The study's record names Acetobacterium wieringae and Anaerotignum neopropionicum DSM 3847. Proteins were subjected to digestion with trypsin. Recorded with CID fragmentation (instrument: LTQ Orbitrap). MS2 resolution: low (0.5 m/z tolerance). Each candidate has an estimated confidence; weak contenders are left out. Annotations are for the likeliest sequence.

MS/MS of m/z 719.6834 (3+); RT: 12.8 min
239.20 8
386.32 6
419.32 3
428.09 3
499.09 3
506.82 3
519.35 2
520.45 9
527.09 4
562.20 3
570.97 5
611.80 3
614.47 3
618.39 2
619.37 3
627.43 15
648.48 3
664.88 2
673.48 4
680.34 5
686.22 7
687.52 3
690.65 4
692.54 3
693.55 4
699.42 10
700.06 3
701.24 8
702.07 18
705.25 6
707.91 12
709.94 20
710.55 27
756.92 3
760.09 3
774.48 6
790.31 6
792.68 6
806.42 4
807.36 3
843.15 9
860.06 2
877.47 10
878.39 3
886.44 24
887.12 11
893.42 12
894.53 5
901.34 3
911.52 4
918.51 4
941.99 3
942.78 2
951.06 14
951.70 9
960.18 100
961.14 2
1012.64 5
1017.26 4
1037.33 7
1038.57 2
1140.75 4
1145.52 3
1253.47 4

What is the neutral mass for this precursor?
The expression (m/z − 1.00728) × 3 evaluates to 2156.028 Da.

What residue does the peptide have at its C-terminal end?
It is arginine (R).

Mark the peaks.
| m/z | ion |
|---|---|
| 673.48 | y5 |
| 774.48 | y6 |
| 911.52 | y7 |
| 1012.64 | y8 |
| 1140.75 | y9 |
| 570.97 | y9^2+ |
| 699.42 | y12^2+ |
| 756.92 | y13^2+ |
| 792.68 | y14^2+ |
| 843.15 | y15^2+ |
| 886.44 | y16^2+ |
| 960.18 | y17^2+ |
| 239.20 | b2 |
| 386.32 | b3 |
| 1145.52 | b11 |
| 692.54 | b13^2+ |
| 893.42 | y7-H2O |
| 877.47 | y16-H2O^2+ |
| 951.06 | y17-H2O^2+ |
| 627.43 | b6-H2O |

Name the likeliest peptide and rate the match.
THFSTADAADKTHTQEQIR - 99%

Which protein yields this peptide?
Alanine racemase (alr, A0ABY6HI01, Acetobacterium wieringae), residues 166 to 184.

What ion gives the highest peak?
The ion y17^2+ gives the peak at m/z 960.18; it corresponds to the last 17 residues (FSTADAADKTHTQEQIR), charge 2+.